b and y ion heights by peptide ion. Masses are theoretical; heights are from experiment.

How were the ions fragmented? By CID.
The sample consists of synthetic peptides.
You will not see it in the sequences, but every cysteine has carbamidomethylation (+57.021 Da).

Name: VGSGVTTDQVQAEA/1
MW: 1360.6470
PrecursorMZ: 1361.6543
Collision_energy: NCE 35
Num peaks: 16
418.193 1 y4
602.314 1 b7
645.320 5 y6
717.341 7 b8
760.347 2 y7
845.400 17 b9
861.395 4 y8
944.468 42 b10
962.443 10 y9
1061.511 1 y10
1072.527 36 b11
1118.532 5 y11
1143.564 48 b12
1205.564 8 y12
1262.586 4 y13
1272.607 100 b13

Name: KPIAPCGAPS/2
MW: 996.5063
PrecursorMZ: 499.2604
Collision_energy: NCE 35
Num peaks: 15
203.103 58 y2
226.155 4 b2
331.161 4 y4
339.239 7 b3
398.213 8 b8++
410.276 19 b4
446.739 21 b9++
491.192 20 y5
588.245 18 y6
659.282 8 y7
667.360 8 b6
724.381 3 b7
772.366 1 y8
795.418 100 b8
869.419 2 y9

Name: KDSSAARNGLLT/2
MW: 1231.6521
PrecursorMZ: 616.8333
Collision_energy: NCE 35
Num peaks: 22
233.150 3 y2
244.129 5 b2
331.161 1 b3
403.255 2 y4
415.709 1 b8++
444.220 1 b9++
489.230 2 b5
500.762 19 b10++
517.298 1 y5
557.304 100 b11++
560.267 3 b6
673.399 4 y6
716.369 3 b7
744.436 6 y7
815.473 5 y8
830.411 2 b8
887.433 1 b9
902.505 4 y9
989.537 18 y10
1000.517 6 b10
1104.564 20 y11
1113.601 2 b11

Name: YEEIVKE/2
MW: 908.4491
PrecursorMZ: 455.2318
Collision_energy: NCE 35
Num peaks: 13
148.060 11 y1
276.155 22 y2
293.113 54 b2
373.700 1 y6++
375.224 16 y3
381.705 3 b6++
422.156 17 b3
488.308 18 y4
535.240 13 b4
617.350 100 y5
634.308 26 b5
746.393 10 y6
762.403 14 b6

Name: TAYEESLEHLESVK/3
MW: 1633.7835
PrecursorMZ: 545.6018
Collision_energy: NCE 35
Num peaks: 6
173.092 3 b2
521.282 2 y9++
585.804 5 y10++
650.325 10 y11++
731.857 100 y12++
767.375 3 y13++

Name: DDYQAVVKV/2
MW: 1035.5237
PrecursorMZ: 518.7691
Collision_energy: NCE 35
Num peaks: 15
231.061 3 b2
246.181 28 y2
345.250 12 y3
394.124 5 b3
403.742 14 y7++
444.318 14 y4
460.230 88 b8++
461.256 44 y8++
593.220 12 b5
643.414 6 y6
692.289 42 b6
791.357 100 b7
806.477 10 y7
919.452 28 b8
921.504 1 y8

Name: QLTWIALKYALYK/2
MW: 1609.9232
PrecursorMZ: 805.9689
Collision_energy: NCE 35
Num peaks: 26
310.176 14 y2
343.198 7 b3
423.260 21 y3
485.292 7 y8++
494.297 21 y4
529.277 21 b4
559.324 7 b9++
594.842 7 b10++
634.874 14 y10++
642.361 14 b5
651.384 14 b11++
657.361 43 y5
685.398 64 y11++
713.398 14 b6
732.916 29 b12++
785.456 7 y6
898.540 21 y7
954.577 21 b8
969.577 100 y8
1082.661 36 y9
1117.641 7 b9
1188.678 14 b10
1268.740 29 y10
1301.762 21 b11
1369.788 57 y11
1464.825 14 b12

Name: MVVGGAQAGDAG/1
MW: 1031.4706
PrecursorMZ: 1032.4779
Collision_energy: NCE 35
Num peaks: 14
390.162 2 y5
444.228 2 b5
515.265 11 b6
518.221 12 y6
589.258 3 y7
643.323 30 b7
646.279 7 y8
703.301 33 y9
714.360 49 b8
771.382 18 b9
802.369 49 y10
886.409 76 b10
901.437 4 y11
957.446 100 b11